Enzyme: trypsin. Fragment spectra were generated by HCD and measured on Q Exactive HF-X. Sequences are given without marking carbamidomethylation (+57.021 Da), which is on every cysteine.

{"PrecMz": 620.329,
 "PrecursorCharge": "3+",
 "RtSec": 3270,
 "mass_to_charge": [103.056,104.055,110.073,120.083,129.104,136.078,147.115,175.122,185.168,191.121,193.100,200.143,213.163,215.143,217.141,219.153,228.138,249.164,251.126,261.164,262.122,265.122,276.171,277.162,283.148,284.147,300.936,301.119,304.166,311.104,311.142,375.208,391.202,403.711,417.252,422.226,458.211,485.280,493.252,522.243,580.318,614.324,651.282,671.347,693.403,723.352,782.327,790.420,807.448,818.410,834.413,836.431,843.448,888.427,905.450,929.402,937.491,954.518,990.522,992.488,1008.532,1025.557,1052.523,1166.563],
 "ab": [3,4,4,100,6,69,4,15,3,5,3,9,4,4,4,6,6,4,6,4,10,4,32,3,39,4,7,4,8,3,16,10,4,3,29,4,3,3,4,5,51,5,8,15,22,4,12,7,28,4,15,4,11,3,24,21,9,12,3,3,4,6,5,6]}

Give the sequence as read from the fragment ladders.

The precursor at m/z 620.329, charge 3+, has a neutral mass of 1857.965 Da.

y-ion ladder, read starting at the C-terminus, from H2O plus a proton (19.018):
y1 175.122: +156.104 = R
y2 304.166: +129.044 = E
y3 417.252: +113.086 = L/I
y4 580.318: +163.066 = Y
y5 693.403: +113.085 = L/I
y6 807.448: +114.045 = N
y7 954.518: +147.070 = F
y8 1025.557: +71.039 = A
Subtracting the last y ion from MH+: 833.42 = an open gap

We read the b series from the N-terminus, starting from a proton (1.007):
b? 485.280: +484.273 = an open gap
b? 614.324: +129.044 = E
b? 671.347: +57.023 = G
b? 834.413: +163.066 = Y
b? 905.450: +71.037 = A
b? 1052.523: +147.073 = F
b? 1166.563: +114.040 = N

Result: <484.273>EGYAFNLYLER, incomplete where a mass is shown. Each L may be isoleucine.

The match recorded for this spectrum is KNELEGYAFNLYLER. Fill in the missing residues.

The gap of 484.273 is KNEL, calculated 484.265.
Calculated mass 1857.926 Da; observed 1857.965 Da.

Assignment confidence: fairly confident
What each peak is: 120.083 imm. F | 136.078 imm. Y | 580.318 y4 | 417.252 y3 | 807.448 y6 | 905.450 b8 | 693.403 y5 | 175.122 y1 | 834.413 b7 | 671.347 b6 | 954.518 y7 | 375.208 internal FNL | 262.122 internal FN | 937.491 y7-NH3 | 200.143 internal NL-CO | 304.166 y2 | 790.420 y6-NH3 | 228.138 internal NL | 1025.557 y8 | 1166.563 b10 | 614.324 b5 | 1052.523 b9 | 391.202 internal NLY | 1008.532 y8-NH3 | 888.427 b8-NH3 | 485.280 b4